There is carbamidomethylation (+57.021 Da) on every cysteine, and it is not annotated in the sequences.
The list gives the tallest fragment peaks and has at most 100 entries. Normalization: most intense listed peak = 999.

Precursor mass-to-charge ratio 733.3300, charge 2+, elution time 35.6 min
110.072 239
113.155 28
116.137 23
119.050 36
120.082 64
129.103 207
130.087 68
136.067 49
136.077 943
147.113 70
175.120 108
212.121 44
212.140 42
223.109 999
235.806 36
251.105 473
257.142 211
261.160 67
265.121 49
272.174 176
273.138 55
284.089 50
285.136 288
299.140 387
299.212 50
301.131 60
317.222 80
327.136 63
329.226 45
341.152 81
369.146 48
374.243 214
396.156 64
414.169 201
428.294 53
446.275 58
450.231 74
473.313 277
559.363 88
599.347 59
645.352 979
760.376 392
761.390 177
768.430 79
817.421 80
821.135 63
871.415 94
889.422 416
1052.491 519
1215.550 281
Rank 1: SYYYEDGGMKPR
Assignment confidence: 99%
Mods: none
Chemical formula: C65H92N16O21S
Theoretical neutral mass: 1464.6344 Da
Error: +7.6 ppm
Backbone bonds with an ion: 7 of 11
Protein: Coiled-coil domain-containing protein 50 (CCDC50, Q8IVM0)
Location: 143-154
Species: Homo sapiens
Assigned peaks: 175.12 y1, 272.17 y2, 645.35 y6, 760.38 y7, 889.42 y8, 1052.49 y9, 1215.55 y10, 251.11 b2, 414.17 b3, 871.42 y8-H2O, 396.16 b3-H2O, 223.11 a2, 299.14 int YY-CO, 327.14 int YY, 136.08 imm Y

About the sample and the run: organism=Homo sapiens. Spectra were acquired by HCD fragmentation.